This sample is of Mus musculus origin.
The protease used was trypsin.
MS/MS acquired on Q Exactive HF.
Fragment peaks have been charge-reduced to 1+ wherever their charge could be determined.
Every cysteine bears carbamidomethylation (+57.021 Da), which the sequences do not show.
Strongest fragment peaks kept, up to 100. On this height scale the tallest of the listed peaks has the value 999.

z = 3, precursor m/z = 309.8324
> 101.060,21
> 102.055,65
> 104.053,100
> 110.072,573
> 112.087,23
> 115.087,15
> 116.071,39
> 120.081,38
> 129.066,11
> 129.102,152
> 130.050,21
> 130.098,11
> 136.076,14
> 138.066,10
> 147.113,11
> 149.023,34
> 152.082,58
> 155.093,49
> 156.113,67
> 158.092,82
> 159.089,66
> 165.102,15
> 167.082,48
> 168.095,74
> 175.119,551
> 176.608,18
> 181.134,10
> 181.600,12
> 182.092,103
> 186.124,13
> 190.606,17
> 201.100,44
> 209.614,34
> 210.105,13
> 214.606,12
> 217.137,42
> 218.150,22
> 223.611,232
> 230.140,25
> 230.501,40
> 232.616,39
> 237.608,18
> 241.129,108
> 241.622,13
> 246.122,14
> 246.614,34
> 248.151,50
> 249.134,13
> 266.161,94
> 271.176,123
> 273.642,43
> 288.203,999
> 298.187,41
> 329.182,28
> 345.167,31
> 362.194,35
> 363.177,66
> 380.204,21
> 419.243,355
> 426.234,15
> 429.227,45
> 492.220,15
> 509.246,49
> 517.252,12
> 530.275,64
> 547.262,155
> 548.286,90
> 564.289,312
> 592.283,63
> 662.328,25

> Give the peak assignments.
175.12 y1 +R
288.20 y2 +L
419.24 y3 +M
548.29 y4 +E
662.33 y5 +N
266.16 b2 +HK
380.20 b3 +N
190.61 b3++
509.25 b4 +E
158.09 y1-NH3
271.18 y2-NH3
530.28 y4-H2O
248.15 b2-H2O
249.13 b2-NH3
362.19 b3-H2O
363.18 b3-NH3
181.60 b3-H2O++
182.09 b3-NH3++
492.22 b4-NH3
246.12 b4-H2O++
246.61 b4-NH3++
102.06 E immonium
104.05 M immonium
110.07 H immonium
112.09 R-NH3 immonium

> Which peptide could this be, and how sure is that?
* HKNEMLR, very strong, 99%

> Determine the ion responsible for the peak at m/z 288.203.
At m/z 288.203: y2, corresponding to the last 2 residues (LR), charge 1+.